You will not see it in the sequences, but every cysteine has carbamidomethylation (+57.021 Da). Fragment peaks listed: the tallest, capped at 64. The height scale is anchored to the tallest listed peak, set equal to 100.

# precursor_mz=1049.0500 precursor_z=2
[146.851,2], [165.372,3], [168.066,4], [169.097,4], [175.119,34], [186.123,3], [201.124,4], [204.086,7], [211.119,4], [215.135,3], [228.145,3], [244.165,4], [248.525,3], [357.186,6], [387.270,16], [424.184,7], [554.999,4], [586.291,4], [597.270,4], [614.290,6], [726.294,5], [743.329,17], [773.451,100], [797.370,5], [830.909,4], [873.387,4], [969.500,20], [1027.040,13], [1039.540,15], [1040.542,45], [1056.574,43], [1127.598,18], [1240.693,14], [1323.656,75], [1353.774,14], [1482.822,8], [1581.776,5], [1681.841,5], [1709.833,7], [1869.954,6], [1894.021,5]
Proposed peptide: AREQEELLAPADGTVELVR picked at isotope +1, 90%
Modified residues: none
Explained intensity: 85%
Backbone bonds with an ion: 10 of 18
Protein match: Thymidine phosphorylase (TYMP, P19971)
Residues: 375-393
Organism: Homo sapiens
Measured neutral mass: 2096.085 Da (M+1 peak)
Order not fixed by the main ion series: A1-R2, Q4-E5, P10-D12, G13-E16, L17-V18
Labelled peaks:
y1	175.119
y3	387.270
y7	773.451
y10	1056.574
y11	1127.598
y12	1240.693
y13	1353.774
y14	1482.822
b2	228.145
b3	357.186
b5	614.290
b6	743.329
b8	969.500
b9	1040.542
b12	1323.656
b16	1709.833
b2-NH3	211.119
b5-NH3	597.270
b6-NH3	726.294
a5	586.291
a16	1681.841
parent-H2O^2+	1039.540
internal-AP	169.097
internal-TV	201.124

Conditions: Derived from Homo sapiens. The sample: material: lymph node metastasis tissue; clinical group: metastatic melanoma; extract: tryptic peptides, SCX fractionated; method: nano-LC C18, Q Exactive top10 DDA; fraction: SCX fraction 100 mM KCl. Protein digestion was performed with trypsin. Fragmentation was done with HCD.